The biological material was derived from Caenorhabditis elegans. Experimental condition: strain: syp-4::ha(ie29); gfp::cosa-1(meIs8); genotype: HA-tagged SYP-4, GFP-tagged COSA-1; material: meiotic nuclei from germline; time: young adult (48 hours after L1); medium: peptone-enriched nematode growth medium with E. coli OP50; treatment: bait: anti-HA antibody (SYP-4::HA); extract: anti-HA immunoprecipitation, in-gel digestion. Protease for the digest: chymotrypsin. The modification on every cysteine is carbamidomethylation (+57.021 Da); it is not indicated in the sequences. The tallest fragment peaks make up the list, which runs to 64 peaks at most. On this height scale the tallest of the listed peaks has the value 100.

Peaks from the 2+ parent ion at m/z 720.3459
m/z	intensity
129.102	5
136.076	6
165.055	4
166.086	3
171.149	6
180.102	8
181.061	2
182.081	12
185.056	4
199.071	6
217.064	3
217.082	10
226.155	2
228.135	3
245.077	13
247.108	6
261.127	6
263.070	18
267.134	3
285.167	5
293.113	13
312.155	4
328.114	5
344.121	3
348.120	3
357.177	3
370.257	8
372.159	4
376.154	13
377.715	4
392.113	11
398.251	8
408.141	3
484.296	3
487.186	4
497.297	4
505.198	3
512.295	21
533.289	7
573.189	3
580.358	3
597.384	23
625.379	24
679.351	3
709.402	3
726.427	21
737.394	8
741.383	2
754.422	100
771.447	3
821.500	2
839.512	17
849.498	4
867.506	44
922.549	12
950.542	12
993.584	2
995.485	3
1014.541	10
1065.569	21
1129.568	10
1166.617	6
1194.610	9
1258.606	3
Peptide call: RQINLELM[Oxidation]DEY (secure, 99%)
Modified residues: oxidation on M8 | Error: +0.7 ppm | Bond coverage: 9 of 10 | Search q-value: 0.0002
Fragment ions:
129.102	5	?
136.076	6	immonium Y
165.055	4	?
166.086	3	?
171.149	6	?
180.102	8	?
181.061	2	?
182.081	12	y1
185.056	4	?
199.071	6	?
217.064	3	?
217.082	10	DE-CO internal
226.155	2	?
228.135	3	IN internal
245.077	13	DE internal
247.108	6	?
261.127	6	LM[Oxidation] internal
263.070	18	M[Oxidation]D internal
267.134	3	?
285.167	5	b2
293.113	13	y2-H2O
312.155	4	?
328.114	5	?
344.121	3	?
348.120	3	?
357.177	3	NLE internal
370.257	8	a3
372.159	4	?
376.154	13	LM[Oxidation]D internal
377.715	4	b6^2
392.113	11	M[Oxidation]DE internal
398.251	8	b3
408.141	3	y3-H2O
484.296	3	a4
487.186	4	?
497.297	4	?
505.198	3	ELM[Oxidation]D internal
512.295	21	b4
533.289	7	?
573.189	3	y4
580.358	3	?
597.384	23	a5
625.379	24	b5
679.351	3	?
709.402	3	?
726.427	21	a6
737.394	8	b6-NH3
741.383	2	?
754.422	100	b6
771.447	3	?
821.500	2	?
839.512	17	a7
849.498	4	b7-H2O
867.506	44	b7
922.549	12	?
950.542	12	b8-CH4SO
993.584	2	?
995.485	3	?
1014.541	10	b8
1065.569	21	b9-CH4SO
1129.568	10	b9
1166.617	6	?
1194.610	9	b10-CH4SO
1258.606	3	b10